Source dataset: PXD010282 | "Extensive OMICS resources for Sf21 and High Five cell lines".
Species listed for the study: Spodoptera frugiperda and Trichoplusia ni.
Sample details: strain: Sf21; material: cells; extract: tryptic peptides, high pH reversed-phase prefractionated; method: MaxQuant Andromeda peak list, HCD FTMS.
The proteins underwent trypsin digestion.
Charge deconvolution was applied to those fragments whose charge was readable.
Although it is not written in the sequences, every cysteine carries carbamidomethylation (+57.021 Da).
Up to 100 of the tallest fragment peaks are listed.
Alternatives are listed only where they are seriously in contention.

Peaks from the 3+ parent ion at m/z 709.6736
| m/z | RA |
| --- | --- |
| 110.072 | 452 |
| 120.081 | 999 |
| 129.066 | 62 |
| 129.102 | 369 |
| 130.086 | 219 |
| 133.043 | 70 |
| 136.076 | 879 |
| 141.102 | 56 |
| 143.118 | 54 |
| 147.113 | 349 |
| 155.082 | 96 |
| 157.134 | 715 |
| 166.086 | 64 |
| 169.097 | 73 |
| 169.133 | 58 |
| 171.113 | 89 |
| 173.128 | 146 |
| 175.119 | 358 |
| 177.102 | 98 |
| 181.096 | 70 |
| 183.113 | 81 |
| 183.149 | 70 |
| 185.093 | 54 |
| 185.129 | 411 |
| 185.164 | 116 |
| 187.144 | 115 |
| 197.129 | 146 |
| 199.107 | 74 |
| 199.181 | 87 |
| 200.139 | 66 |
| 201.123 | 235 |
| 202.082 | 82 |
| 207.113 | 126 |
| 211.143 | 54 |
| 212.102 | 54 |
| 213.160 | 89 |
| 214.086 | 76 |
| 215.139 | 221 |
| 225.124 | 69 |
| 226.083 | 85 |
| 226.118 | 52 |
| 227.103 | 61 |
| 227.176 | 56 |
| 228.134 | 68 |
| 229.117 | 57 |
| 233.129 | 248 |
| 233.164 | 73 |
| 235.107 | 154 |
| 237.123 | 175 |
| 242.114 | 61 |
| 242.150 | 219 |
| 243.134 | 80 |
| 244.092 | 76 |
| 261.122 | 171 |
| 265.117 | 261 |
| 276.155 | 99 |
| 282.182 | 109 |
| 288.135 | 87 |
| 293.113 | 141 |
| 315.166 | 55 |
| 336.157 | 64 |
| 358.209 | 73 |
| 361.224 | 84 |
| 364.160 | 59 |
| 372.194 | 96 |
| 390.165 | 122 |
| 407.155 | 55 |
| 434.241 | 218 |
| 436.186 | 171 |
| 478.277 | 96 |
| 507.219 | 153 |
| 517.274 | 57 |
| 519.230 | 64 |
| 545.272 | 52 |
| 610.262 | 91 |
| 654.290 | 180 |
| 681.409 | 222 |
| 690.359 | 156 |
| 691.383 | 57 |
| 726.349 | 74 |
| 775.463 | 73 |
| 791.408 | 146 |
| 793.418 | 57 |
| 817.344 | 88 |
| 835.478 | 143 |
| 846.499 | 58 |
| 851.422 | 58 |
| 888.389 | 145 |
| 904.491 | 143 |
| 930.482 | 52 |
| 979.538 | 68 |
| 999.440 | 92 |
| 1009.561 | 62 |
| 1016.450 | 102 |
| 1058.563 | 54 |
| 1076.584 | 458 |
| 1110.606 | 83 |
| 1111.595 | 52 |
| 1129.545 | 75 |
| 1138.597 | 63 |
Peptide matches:
* ALGFPEHM(+15.99)VIQAYFACEK, probability 0.99
PTMs: oxidation on M8
Theoretical neutral mass: 2125.9965 Da
Mass error: +1.2 ppm
Share of listed intensity explained: 41%
Bond coverage: 10 of 17
Precursor neutral mass: 2125.999 Da
Ions assigned: imm. H at 110.072; imm. F at 120.081; y1-H2O at 129.102; y1-NH3 at 130.086; imm. C(cam) at 133.043; imm. Y at 136.076; y1 at 147.113; a2 at 157.134; b2 at 185.129; b3 at 242.150; y2 at 276.155; int PEH at 364.160; y3 at 436.186; y4 at 507.219; int PEHM(+15.99)V at 610.262; y5 at 654.290; y7 at 888.389; y8 at 1016.450; y9 at 1129.545